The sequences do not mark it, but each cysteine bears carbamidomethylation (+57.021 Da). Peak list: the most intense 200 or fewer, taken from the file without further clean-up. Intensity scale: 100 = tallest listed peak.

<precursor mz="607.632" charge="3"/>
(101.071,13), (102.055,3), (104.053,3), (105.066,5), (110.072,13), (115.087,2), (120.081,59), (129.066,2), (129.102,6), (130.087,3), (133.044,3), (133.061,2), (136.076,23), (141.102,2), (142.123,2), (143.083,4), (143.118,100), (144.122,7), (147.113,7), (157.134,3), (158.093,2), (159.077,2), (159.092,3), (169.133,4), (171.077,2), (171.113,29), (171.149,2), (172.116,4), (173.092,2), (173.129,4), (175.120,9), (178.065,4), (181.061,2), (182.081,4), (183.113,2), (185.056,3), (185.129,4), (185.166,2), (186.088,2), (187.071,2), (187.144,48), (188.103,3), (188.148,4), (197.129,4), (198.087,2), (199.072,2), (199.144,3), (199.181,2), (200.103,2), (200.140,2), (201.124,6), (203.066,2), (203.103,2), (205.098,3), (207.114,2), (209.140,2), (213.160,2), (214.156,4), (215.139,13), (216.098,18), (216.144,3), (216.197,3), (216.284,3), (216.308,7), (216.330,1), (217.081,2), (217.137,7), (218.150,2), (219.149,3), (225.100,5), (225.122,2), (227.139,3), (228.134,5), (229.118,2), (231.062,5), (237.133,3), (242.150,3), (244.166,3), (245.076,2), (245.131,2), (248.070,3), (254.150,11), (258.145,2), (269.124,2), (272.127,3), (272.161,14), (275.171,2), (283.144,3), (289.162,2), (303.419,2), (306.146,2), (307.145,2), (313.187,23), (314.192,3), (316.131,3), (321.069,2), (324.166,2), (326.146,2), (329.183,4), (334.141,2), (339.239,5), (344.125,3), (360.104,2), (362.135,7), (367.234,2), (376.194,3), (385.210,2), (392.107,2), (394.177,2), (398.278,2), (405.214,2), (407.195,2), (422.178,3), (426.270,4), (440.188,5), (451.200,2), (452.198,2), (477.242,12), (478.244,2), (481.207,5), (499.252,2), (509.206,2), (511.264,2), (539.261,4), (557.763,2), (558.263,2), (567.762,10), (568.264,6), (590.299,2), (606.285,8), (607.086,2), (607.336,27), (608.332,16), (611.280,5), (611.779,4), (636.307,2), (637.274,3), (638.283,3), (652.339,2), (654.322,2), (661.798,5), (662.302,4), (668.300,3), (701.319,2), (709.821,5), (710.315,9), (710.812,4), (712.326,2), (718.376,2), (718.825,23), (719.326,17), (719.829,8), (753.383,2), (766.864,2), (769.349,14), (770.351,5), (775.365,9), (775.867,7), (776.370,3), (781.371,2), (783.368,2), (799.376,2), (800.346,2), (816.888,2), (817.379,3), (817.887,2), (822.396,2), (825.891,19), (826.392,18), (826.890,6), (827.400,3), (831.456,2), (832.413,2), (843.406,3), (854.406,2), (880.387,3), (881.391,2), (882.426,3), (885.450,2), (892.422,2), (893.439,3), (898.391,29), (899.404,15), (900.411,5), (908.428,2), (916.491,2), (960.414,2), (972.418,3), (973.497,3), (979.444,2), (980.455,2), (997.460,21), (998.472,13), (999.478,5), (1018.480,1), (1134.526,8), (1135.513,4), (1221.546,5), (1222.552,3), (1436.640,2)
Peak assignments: none made
Best candidate: unassigned
Measured neutral mass: 1819.874 Da

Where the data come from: Protein cleavage by trypsin. Tandem mass spectra were obtained by HCD.